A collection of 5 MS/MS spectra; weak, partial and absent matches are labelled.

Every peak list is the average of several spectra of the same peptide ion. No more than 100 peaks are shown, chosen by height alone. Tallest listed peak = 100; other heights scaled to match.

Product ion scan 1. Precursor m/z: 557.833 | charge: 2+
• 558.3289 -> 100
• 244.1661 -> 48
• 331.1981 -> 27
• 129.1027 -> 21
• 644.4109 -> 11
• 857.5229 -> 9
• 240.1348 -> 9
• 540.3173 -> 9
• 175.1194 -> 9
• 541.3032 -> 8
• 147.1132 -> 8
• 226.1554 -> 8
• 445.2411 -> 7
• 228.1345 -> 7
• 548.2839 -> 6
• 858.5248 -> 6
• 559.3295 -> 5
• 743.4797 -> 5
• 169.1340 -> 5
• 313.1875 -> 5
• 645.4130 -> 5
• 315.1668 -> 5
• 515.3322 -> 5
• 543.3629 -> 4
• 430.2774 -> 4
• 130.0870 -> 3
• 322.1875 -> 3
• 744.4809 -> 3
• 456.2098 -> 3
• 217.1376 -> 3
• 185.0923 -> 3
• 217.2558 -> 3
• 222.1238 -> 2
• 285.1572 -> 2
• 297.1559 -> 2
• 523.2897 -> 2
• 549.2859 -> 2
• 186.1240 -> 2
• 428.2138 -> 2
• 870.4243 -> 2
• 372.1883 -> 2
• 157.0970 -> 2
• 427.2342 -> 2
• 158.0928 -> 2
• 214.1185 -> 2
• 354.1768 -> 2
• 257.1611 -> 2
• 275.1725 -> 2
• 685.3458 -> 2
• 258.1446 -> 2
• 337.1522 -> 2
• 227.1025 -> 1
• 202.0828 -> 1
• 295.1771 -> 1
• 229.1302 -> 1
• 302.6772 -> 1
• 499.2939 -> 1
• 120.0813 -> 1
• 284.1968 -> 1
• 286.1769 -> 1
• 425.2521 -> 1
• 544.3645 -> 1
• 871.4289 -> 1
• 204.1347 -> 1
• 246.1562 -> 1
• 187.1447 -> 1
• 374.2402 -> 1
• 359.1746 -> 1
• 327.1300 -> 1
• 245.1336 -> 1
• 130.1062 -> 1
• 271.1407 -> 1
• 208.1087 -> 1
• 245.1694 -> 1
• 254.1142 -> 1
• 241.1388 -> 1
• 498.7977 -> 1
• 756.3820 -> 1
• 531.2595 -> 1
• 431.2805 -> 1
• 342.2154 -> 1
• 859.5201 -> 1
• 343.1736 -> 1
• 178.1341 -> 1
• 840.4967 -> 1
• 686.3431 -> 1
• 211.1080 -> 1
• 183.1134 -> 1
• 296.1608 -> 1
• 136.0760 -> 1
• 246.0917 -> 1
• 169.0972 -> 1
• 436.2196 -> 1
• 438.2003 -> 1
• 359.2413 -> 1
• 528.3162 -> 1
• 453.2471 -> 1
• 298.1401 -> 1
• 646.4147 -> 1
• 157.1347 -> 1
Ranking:
  EKNVTIAIAR (0.99)
PTMs: none | Elemental formula: C48H87N15O15 | Calculated monoisotopic mass: 1113.6506 Da | Organism: Escherichia coli
Fragment assignments:
  158.0928 y1-NH3
  175.1194 y1
  229.1302 y2-NH3
  240.1348 b2-H2O
  241.1388 b2-H2O isotope
  246.1562 y2
  258.1446 b2
  342.2154 y3-NH3
  354.1768 b3-H2O
  359.2413 y3
  372.1883 b3
  430.2774 y4
  431.2805 y4 isotope
  453.2471 b4-H2O
  543.3629 y5
  544.3645 y5 isotope
  644.4109 y6
  645.4130 y6 isotope
  646.4147 y6 2nd isotope
  743.4797 y7
  744.4809 y7 isotope
  840.4967 y8-NH3
  857.5229 y8
  858.5248 y8 isotope
  859.5201 y8 2nd isotope

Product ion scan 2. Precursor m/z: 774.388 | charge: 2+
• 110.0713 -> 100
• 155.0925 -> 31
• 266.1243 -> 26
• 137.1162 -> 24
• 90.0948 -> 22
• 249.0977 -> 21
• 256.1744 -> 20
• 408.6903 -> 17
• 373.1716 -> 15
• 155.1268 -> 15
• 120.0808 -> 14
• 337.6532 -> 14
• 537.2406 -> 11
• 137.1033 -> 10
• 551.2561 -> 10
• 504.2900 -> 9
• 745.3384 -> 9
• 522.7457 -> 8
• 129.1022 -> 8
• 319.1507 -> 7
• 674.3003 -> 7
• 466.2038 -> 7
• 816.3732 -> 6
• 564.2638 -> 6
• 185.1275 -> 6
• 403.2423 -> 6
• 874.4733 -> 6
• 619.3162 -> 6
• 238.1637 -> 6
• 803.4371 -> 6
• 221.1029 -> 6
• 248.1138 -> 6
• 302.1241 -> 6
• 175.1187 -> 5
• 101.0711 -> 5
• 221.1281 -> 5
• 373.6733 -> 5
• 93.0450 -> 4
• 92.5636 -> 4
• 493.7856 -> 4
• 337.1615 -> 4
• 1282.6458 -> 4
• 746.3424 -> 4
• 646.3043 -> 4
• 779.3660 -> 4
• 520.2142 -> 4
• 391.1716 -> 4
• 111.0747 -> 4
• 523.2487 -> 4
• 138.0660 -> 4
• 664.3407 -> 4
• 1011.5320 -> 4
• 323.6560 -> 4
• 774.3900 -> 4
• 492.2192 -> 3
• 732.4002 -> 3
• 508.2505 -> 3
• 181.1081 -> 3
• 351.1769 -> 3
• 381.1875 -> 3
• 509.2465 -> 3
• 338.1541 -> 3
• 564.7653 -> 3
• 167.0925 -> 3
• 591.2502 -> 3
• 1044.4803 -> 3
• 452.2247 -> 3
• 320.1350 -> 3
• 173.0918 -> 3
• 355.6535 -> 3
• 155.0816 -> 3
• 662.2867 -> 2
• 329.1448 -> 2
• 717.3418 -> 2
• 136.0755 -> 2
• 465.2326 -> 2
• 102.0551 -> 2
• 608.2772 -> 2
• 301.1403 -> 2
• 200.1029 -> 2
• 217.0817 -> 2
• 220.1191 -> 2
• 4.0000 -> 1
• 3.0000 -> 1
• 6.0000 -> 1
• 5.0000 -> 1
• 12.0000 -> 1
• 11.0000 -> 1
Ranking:
  HQAEAHAAIDTFTK(+8.01) (0.99)
PTMs: a heavy SILAC label on K14 | Elemental formula: C61[13C]6H102N18[15N]2O22 | Calculated monoisotopic mass: 1546.7620 Da | Organism: Escherichia coli
Fragment assignments:
  101.0711 immonium Q
  102.0551 immonium E
  110.0713 immonium H
  111.0747 immonium H isotope
  120.0808 immonium F
  137.1162 y1-H2O
  155.1268 y1
  185.1275 int AI
  200.1029 int QA
  217.0817 int DT
  238.1637 y2-H2O
  248.1138 b2-H2O
  249.0977 b2-NH3
  256.1744 y2
  266.1243 b2
  319.1507 b3-H2O
  320.1350 b3-NH3
  329.1448 int QAE
  337.1615 b3
  351.1769 int AHAA
  373.1716 b7^2+
  373.6733 b7^2+ isotope
  403.2423 y3
  408.6903 b8^2+
  465.2326 b9^2+
  466.2038 b4
  504.2900 y4
  509.2465 a5
  520.2142 b5-NH3
  522.7457 b10^2+
  523.2487 b10^2+ isotope
  537.2406 b5
  564.2638 b11-H2O^2+
  564.7653 b11-H2O^2+ isotope
  619.3162 y5
  646.3043 a6
  674.3003 b6
  717.3418 a7
  732.4002 y6
  745.3384 b7
  746.3424 b7 isotope
  774.3900 p^2+
  803.4371 y7
  816.3732 b8
  874.4733 y8
  1011.5320 y9
  1044.4803 b10
  1282.6458 y12

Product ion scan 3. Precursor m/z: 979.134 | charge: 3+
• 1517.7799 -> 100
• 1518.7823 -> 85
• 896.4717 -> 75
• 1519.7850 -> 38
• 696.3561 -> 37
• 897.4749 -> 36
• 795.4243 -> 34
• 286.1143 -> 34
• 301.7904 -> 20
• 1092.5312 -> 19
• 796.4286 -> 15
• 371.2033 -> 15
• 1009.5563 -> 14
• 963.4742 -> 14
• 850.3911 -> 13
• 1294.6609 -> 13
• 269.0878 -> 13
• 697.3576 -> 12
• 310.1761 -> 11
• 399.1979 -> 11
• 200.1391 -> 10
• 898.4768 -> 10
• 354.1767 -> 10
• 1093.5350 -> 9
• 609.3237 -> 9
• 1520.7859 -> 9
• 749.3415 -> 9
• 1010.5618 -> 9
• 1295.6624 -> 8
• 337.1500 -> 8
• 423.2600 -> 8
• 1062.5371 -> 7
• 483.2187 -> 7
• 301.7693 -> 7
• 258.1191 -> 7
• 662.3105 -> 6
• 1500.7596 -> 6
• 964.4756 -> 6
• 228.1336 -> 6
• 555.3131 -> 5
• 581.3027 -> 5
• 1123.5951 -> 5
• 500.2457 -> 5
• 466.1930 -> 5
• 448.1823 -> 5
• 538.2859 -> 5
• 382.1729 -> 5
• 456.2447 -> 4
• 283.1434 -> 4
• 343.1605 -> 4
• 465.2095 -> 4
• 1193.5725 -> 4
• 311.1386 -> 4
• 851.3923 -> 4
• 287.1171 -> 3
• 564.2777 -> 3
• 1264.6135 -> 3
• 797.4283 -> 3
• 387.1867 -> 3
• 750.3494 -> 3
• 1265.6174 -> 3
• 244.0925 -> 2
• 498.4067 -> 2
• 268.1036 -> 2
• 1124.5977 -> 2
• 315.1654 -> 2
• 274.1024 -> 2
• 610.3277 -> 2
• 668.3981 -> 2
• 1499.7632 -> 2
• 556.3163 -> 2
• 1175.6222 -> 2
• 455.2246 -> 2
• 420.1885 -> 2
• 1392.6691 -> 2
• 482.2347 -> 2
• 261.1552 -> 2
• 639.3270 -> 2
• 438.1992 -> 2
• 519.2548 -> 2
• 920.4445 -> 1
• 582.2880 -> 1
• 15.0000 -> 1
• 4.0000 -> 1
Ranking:
  YYHIT(+79.97)RQWQERGNNLTVSADLYK (0.45)
  YY(+79.97)HITRQWQERGNNLTVSADLYK (0.40)
Organism: Escherichia coli
Fragment assignments for the leading candidate:
  274.1024 int SAD
  286.1143 int GNN
  287.1171 int GNN isotope
  310.1761 y2
  387.1867 int SADL
  399.1979 int GNNL
  423.2600 y3
  538.2859 y4
  609.3237 y5
  610.3277 y5 isotope
  639.3270 y12-NH3^2+
  696.3561 y6
  697.3576 y6 isotope
  795.4243 y7
  796.4286 y7 isotope
  797.4283 y7 2nd isotope
  896.4717 y8
  897.4749 y8 isotope
  898.4768 y8 2nd isotope
  1009.5563 y9
  1010.5618 y9 isotope
  1123.5951 y10
  1124.5977 y10 isotope
  1264.6135 b21-H3PO4^2+
  1294.6609 y12
  1295.6624 y12 isotope

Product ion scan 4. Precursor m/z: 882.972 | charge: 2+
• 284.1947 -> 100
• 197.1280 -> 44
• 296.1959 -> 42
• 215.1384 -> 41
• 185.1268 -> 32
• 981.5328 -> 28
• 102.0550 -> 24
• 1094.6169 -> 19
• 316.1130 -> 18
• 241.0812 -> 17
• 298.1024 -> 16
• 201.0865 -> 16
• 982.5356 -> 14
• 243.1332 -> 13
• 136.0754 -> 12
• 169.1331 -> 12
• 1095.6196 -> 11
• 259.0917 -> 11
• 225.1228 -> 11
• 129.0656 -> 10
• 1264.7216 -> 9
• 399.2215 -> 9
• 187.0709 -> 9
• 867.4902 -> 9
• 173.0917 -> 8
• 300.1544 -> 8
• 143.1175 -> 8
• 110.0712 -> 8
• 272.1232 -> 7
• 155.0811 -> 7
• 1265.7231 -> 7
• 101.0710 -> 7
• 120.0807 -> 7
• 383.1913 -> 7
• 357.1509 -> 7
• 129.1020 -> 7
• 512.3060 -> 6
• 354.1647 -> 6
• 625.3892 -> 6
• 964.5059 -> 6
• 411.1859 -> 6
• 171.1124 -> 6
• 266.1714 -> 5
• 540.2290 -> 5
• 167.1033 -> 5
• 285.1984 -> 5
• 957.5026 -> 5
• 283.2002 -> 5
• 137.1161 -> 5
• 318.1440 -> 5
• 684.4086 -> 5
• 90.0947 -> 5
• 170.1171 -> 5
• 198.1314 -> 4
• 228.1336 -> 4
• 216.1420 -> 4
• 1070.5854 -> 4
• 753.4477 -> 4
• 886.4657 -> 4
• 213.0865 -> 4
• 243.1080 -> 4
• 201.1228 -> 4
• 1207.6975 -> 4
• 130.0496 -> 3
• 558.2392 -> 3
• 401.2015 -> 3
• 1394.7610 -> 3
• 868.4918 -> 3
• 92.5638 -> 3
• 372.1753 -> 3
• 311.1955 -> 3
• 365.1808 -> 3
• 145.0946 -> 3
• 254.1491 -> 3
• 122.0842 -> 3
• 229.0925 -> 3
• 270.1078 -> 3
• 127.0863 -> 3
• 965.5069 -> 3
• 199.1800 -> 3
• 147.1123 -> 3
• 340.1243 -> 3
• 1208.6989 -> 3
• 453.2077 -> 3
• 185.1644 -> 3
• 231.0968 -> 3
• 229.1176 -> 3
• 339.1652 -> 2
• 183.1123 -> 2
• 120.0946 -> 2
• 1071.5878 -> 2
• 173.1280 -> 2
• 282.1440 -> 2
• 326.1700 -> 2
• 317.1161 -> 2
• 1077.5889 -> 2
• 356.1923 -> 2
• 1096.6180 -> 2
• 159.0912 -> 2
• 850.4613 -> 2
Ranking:
  EIEEGLINNQILDVR(+10.01) (0.99)
PTMs: a heavy SILAC label on R15 | Elemental formula: C69[13C]6H127N17[15N]4O27 | Calculated monoisotopic mass: 1763.9293 Da | Organism: Escherichia coli
Fragment assignments:
  101.0710 immonium Q
  102.0550 a1
  143.1175 int GL-CO
  171.1124 int GL
  185.1268 y1
  187.0709 int EG
  201.1228 int LD-CO
  215.1384 a2
  216.1420 a2 isotope
  225.1228 b2-H2O
  228.1336 int IN
  229.0925 int NN
  229.1176 int LD
  231.0968 int EE-CO
  241.0812 int EE-H2O
  243.1080 int NQ
  243.1332 b2
  259.0917 int EE
  282.1440 int EGL-H2O
  284.1947 y2
  285.1984 y2 isotope
  298.1024 int EEG-H2O
  300.1544 int EGL
  316.1130 int EEG
  317.1161 int EEG isotope
  354.1647 b3-H2O
  356.1923 int NQI
  357.1509 int NNQ
  372.1753 b3
  399.2215 y3
  512.3060 y4
  540.2290 b5-H2O
  558.2392 b5
  625.3892 y5
  753.4477 y6
  850.4613 y7-NH3
  867.4902 y7
  868.4918 y7 isotope
  964.5059 y8-NH3
  965.5069 y8-NH3 isotope
  981.5328 y8
  982.5356 y8 isotope
  1077.5889 y9-NH3
  1094.6169 y9
  1095.6196 y9 isotope
  1096.6180 y9 2nd isotope
  1207.6975 y10
  1208.6989 y10 isotope
  1264.7216 y11
  1265.7231 y11 isotope

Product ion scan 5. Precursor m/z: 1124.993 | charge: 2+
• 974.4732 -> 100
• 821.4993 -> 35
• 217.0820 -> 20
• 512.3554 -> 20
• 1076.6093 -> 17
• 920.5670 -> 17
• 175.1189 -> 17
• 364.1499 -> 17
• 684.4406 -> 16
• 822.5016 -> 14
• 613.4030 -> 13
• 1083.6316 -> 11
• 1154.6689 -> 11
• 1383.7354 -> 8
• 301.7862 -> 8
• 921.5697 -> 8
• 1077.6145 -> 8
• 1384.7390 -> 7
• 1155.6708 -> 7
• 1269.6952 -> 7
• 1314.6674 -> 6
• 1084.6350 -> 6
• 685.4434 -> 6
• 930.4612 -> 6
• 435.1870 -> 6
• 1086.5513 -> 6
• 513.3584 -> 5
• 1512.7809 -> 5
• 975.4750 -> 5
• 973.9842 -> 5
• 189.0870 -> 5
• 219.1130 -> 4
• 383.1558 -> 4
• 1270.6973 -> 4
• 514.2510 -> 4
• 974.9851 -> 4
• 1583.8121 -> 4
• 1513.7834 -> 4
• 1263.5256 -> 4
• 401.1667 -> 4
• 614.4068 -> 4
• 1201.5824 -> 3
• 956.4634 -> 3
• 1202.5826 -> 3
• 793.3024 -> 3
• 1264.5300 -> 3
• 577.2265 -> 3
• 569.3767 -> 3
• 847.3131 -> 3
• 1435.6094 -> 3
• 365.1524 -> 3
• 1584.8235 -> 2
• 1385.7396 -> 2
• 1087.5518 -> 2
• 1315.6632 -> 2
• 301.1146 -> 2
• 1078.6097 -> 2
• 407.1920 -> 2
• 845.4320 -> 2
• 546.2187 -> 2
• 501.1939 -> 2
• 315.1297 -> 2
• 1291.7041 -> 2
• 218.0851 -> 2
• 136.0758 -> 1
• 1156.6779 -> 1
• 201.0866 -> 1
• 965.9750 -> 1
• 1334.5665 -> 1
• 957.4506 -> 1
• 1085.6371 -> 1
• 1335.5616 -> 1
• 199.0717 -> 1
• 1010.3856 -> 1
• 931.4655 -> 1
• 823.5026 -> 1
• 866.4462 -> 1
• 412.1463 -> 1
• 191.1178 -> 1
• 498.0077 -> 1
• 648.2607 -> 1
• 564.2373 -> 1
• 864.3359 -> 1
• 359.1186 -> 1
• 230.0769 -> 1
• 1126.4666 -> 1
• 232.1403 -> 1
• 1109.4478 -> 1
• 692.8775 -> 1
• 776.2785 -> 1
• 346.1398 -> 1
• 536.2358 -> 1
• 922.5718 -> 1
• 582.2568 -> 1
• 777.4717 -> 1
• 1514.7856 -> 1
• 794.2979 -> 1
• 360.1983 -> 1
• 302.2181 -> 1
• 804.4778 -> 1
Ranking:
  SEFAENDAYVH(+79.97)AT(+79.97)PLIRR (0.80)
  SEFAENDAY(+79.97)VH(+79.97)ATPLIRR (0.10)
Organism: Escherichia coli
Fragment assignments for the leading candidate:
  136.0758 immonium Y
  175.1189 y1
  189.0870 a2
  199.0717 b2-H2O
  217.0820 b2
  218.0851 b2 isotope
  346.1398 b3-H2O
  364.1499 b3
  365.1524 b3 isotope
  407.1920 a4
  435.1870 b4
  546.2187 b5-H2O
  776.2785 b7-NH3
  793.3024 b7
  794.2979 b7 isotope
  847.3131 b8-NH3
  864.3359 b8
  1109.4478 b10-NH3

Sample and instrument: This sample is of Escherichia coli origin. These are HCD spectra.